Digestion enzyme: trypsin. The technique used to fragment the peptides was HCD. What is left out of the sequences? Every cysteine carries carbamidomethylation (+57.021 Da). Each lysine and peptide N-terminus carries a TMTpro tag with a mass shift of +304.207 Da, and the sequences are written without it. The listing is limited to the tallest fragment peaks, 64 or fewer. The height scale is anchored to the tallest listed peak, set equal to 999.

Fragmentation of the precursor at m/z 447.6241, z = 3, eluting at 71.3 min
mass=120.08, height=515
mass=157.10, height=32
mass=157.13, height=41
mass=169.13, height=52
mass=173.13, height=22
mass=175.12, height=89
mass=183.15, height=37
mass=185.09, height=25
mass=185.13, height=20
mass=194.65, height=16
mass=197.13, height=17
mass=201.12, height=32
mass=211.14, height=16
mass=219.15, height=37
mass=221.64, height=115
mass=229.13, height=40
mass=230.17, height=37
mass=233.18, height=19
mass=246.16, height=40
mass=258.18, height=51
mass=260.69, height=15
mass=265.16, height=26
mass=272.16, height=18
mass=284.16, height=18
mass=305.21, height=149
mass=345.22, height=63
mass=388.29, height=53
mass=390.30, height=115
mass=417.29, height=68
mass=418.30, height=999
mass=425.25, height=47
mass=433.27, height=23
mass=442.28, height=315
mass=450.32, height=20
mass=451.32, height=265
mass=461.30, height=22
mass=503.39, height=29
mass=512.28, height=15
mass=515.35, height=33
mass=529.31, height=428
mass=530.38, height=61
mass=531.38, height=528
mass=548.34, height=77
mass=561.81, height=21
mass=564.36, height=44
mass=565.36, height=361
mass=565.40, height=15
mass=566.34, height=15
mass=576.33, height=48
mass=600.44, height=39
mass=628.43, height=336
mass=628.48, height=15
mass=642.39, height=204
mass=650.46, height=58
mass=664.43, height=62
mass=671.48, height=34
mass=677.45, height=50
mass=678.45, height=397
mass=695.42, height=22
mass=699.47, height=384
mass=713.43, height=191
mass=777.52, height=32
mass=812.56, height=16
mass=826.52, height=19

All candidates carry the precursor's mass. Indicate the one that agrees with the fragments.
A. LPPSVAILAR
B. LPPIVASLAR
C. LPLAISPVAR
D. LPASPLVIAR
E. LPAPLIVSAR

LPLAISPVAR (C). b and y ions matched to peaks: 5 for A, 5 for B, 15 for C, 5 for D and 5 for E.

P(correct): 99%
Peak assignments: 175.12 (y1 +R) | 246.16 (y2 +A) | 345.22 (y3 +V) | 442.28 (y4 +P) | 221.64 (y4++) | 529.31 (y5 +S) | 265.16 (y5++) | 642.39 (y6 +I) | 713.43 (y7 +A) | 826.52 (y8 +L) | 418.30 (b1 +L) | 515.35 (b2 +P) | 628.43 (b3 +L) | 699.47 (b4 +A) | 812.56 (b5 +I) | 229.13 (y2-NH3) | 425.25 (y4-NH3) | 512.28 (y5-NH3) | 695.42 (y7-H2O) | 390.30 (a1) | 600.44 (a3) | 671.48 (a4) | 157.10 (SP-CO internal) | 157.13 (LA-CO internal) | 169.13 (PV-CO internal) | 173.13 (IS-CO internal) | 183.15 (PL-CO internal) | 185.09 (SP internal) | 185.13 (LA internal) | 197.13 (PV internal) | 201.12 (IS internal) | 211.14 (PL internal) | 272.16 (AIS internal) | 284.16 (SPV internal) | 305.21 (intact tag)